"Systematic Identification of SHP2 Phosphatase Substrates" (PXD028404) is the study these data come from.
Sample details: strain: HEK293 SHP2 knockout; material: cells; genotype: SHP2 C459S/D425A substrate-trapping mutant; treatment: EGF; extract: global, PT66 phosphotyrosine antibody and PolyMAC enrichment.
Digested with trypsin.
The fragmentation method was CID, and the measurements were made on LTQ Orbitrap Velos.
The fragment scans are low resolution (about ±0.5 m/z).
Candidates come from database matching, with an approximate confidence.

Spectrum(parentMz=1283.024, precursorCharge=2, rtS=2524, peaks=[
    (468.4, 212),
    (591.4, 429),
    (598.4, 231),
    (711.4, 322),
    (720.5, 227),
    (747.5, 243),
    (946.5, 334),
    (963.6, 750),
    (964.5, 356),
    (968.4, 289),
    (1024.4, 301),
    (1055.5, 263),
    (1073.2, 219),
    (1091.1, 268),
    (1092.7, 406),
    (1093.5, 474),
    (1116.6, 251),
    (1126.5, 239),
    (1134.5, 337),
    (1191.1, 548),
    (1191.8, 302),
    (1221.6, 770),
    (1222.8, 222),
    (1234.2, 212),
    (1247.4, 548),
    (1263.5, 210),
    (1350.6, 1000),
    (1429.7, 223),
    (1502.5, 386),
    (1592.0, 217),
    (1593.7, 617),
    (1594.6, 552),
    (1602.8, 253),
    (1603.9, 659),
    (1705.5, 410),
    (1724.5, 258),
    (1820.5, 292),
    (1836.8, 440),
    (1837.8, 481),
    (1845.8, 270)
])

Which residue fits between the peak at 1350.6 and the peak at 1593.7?
The step is 243.1; tyrosine (Y) with phosphorylation has residue mass 243.0 and matches it.

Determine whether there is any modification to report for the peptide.
Yes, the peptide is modified: phosphorylation on Y11.

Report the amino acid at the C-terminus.
K, lysine.

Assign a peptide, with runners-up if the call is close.
ALLSSSGLNEY[Phospho]EEENEEEDAEK 98%

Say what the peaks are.
591.4 is y5, 720.5 is y6 +E, 963.6 is y8 +NE, 1092.7 is y9 +E, 1221.6 is y10 +E, 1350.6 is y11 +E, 1593.7 is y12 +Y[Phospho], 1836.8 is y14 +NE, 1091.1 is y18(2+), 1134.5 is y19(2+) +S, 1191.1 is y20(2+) +L, 1602.8 is b14, 1845.8 is b16 +NE, 946.5 is y8-17, 598.4 is b7-18, 964.5 is y8+i, 1594.6 is y12+i, 1837.8 is y14+i

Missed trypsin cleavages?
It has none.

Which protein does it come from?
Sodium-dependent glucose transporter 1 (MFSD4B, Q5TF39), residues 427 to 448.

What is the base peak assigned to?
mz=1350.6; ion=y11; description=the last 11 residues (EEENEEEDAEK), charge 1+

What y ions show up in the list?
y5, y6, y8, y9, y10, y11, y12, y14, y18, y19 and y20.